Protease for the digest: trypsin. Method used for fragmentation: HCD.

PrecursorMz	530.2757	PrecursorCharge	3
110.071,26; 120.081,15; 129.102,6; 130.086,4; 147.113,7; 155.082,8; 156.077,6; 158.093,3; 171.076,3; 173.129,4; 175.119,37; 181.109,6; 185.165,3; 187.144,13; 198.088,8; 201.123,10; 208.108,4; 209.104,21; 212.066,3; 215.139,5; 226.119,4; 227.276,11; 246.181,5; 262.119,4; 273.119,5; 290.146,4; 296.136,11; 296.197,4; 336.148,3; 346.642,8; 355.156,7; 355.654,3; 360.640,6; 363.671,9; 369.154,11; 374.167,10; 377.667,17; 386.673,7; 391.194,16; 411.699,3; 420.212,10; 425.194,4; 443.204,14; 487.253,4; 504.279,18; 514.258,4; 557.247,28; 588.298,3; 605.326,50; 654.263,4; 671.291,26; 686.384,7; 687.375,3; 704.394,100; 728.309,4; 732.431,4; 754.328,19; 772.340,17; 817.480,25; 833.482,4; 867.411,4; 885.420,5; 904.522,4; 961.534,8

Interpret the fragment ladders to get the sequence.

The precursor sits at m/z 530.2757 with charge 3+, so the neutral mass is 1587.805 Da.

With water plus a proton (19.018) as the starting point, the y ladder from the C-terminus reads:
y1 175.119: +156.101 = R
y2 290.146: +115.027 = D
y3 391.194: +101.048 = T
y4 504.279: +113.085 = L/I
y5 605.326: +101.047 = T
y6 704.394: +99.068 = V
y7 817.480: +113.086 = L/I
MH+ exceeds the last y ion by 771.33, corresponding to a gap of unknown composition

b-ion ladder, read starting at the N-terminus, from a single proton (1.007):
b2 209.104: +208.097 = a gap that could be A + H
b3 296.136: +87.032 = S
b4 443.204: +147.068 = F
b5 557.247: +114.043 = N
b6 671.291: +114.044 = N
b7 772.340: +101.049 = T
b8 885.420: +113.080 = L/I

Partial sequence: {208.097}SFNNTLVTLTDR. L stands for leucine or isoleucine, which have the same mass.

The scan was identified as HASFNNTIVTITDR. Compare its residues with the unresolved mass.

208.097 Da is HA, whose residues add up to 208.096.
Whole peptide: calculated 1587.801 Da, measured 1587.805.

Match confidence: 0.99
Explained peaks: y1 = 175.119, y2 = 290.146, y3 = 391.194, y4 = 504.279, y5 = 605.326, y6 = 704.394, y7 = 817.480, b2 = 209.104, b3 = 296.136, b4 = 443.204, b5 = 557.247, b6 = 671.291, b6(2+) = 336.148, b7 = 772.340, b7(2+) = 386.673, b8 = 885.420, y1-NH3 = 158.093, y2-NH3 = 273.119, y3-NH3 = 374.167, y4-NH3 = 487.253, y5-NH3 = 588.298, y6-H2O = 686.384, y6-NH3 = 687.375, b4-H2O = 425.194, b6-NH3 = 654.263, b7-H2O = 754.328, b7-H2O(2+) = 377.667, b8-H2O = 867.411, a2 = 181.109, internal VT-CO = 173.129, internal TI-CO = 187.144, internal VT = 201.123, internal TI = 215.139, internal FN = 262.119, Imm-H = 110.071, Imm-F = 120.081